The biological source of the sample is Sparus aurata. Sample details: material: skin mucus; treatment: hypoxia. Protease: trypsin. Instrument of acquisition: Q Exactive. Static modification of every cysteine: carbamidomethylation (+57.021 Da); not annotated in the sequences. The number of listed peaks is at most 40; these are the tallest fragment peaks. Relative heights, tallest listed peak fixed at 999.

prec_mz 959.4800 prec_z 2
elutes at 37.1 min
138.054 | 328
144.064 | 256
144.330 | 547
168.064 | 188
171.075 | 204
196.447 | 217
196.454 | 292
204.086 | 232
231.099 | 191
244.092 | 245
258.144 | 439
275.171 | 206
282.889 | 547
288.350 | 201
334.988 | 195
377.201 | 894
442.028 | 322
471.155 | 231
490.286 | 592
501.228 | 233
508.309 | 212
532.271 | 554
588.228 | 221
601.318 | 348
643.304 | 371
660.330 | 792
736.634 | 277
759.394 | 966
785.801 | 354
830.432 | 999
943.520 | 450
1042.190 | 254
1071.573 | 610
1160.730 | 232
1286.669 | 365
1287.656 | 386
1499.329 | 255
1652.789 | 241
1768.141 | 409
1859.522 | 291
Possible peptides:
- LSTSDQSQQLAVQEQQK 0.99
Monoisotopic mass: 1916.9439 Da
Mass error: +0.8 ppm
Matched intensity: 38%
Backbone bonds with an ion: 8 of 16
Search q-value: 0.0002
Measured neutral mass: 1916.945 Da
Order not shown by the fragments: L1-Q6, S7-Q8, E14-Q15, Q16-K17
Fragment assignments: 830.43 (y7), 759.39 (y6), 660.33 (y5), 1071.57 (y9), 532.27 (y4), 943.52 (y8), 258.14 (y2-NH3), 643.30 (y5-NH3), 1286.67 (y11), 275.17 (y2)